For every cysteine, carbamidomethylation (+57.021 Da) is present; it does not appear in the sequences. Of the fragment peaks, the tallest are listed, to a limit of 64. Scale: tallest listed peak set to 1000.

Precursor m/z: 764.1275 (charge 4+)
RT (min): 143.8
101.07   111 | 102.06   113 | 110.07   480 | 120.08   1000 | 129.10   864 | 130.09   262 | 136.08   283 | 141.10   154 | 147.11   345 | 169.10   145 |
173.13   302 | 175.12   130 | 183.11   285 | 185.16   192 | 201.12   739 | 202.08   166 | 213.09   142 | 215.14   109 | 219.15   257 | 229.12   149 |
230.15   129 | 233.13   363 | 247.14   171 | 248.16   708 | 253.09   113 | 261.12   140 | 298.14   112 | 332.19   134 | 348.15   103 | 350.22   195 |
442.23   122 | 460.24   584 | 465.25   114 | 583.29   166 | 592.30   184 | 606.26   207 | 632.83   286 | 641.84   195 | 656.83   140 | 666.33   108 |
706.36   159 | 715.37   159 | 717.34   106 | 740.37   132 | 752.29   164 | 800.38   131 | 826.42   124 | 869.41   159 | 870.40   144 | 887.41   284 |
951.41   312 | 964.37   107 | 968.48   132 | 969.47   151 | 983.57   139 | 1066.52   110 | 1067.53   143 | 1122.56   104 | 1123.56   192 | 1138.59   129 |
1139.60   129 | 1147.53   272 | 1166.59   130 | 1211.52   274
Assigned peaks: 101.07 immonium Q, 102.06 immonium E, 110.07 immonium H, 120.08 immonium F, 129.10 y1-H2O+, 130.09 y1-NH3+, 136.08 immonium Y, 147.11 y1+, 173.13 internal SI-CO, 183.11 internal SI-H2O, 185.16 a2+, 201.12 internal SI, 202.08 internal SN, 213.09 internal PD, 215.14 internal IT, 219.15 internal VF-CO, 230.15 y2-H2O+, 233.13 b4++, 247.14 internal VF, 248.16 y2+, 253.09 internal HD, 261.12 internal PY, 348.15 internal PYS, 350.22 b3+, 442.23 y4-H2O+, 460.24 y4+, 465.25 b4+, 583.29 b11-H2O++, 592.30 b11++, 606.26 y10++, 632.83 b12-H2O++, 641.84 b12++, 706.36 b13-H2O++, 715.37 b13++, 717.34 y6+, 800.38 y7-CH4SO+, 887.41 y8-CH4SO+, 951.41 y8+, 969.47 b9+, 1147.53 y10-CH4SO+, 1211.52 y10+
Matches:
  VLHDSSKDSITVFVSNLPYSM[+15.9949]QEPDTK, 90%
Mods: oxidation on M21
Error: +3.6 ppm
Explained intensity: 78%
Bonds covered: 12 of 26
From protein: Spliceosome associated factor 3, U4/U6 recycling protein (SART3, Q15020)
Taxon: Homo sapiens
Measured neutral mass: 3052.481 Da

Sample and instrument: The sample originates from Homo sapiens. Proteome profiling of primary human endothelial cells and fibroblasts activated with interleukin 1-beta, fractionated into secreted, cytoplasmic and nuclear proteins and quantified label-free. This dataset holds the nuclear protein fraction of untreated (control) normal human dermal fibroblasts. Sample conditions: material: primary fibroblasts; treatment: untreated control; extract: nuclear protein fraction; method: LC-MS/MS Q Exactive, data-dependent, label-free. The digestion used trypsin. Fragmented using HCD.